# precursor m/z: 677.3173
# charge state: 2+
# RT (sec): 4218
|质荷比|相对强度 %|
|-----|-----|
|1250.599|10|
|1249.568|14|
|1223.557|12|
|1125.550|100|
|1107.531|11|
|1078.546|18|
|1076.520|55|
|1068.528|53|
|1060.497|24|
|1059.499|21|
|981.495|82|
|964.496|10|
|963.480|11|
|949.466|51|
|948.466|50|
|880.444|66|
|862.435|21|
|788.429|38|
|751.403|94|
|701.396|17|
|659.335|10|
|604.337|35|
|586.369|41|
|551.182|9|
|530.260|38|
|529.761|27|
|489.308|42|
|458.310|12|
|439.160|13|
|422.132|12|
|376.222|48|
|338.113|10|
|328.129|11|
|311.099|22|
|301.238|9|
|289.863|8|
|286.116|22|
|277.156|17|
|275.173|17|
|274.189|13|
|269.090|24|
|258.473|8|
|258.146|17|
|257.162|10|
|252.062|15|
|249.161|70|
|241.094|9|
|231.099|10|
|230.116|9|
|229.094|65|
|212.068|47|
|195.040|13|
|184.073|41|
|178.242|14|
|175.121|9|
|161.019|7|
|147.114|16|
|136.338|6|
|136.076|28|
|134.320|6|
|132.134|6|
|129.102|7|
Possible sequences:
#1 NNGSTEFDLTQK (confidence 0.99)
Modified residues: none
Error: -0.6 ppm
Intensity explained: 50%
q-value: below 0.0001
Protein match: Large ribosomal subunit protein uL3 (rpl-3, P50880)
Neutral mass: 1352.620 Da
Order not fixed by the main ion series: none
Matched peaks: 129.102 -> y1-18, 147.114 -> y1, 212.068 -> b2-17, 229.094 -> b2, 230.116 -> internal TQ, 231.099 -> internal TE, 257.162 -> y2-18, 258.146 -> y2-17, 269.090 -> b3-17, 275.173 -> y2, 286.116 -> b3, 376.222 -> y3, 489.308 -> y4, 604.337 -> y5, 751.403 -> y6, 862.435 -> y7-18, 880.444 -> y7, 963.480 -> y8-18, 981.495 -> y8, 1068.528 -> y9, 1107.531 -> y10-18, 1125.550 -> y10

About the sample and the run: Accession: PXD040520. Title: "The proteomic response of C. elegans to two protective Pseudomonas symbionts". organism=Caenorhabditis elegans. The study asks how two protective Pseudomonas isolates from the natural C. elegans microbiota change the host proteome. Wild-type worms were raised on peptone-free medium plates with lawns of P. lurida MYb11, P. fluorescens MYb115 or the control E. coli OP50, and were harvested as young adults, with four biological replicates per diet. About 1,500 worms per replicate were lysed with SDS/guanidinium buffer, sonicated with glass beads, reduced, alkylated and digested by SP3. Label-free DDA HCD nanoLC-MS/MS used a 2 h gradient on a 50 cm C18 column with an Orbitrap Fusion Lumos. Recorded for this sample: material: whole body; genotype: wild type; treatment: Pseudomonas lurida MYb11; time: 12 h post L4 (young adult); medium: peptone-free medium plates. Peptides were generated by digestion with trypsin. Spectra from Orbitrap Fusion Lumos, fragmentation method HCD.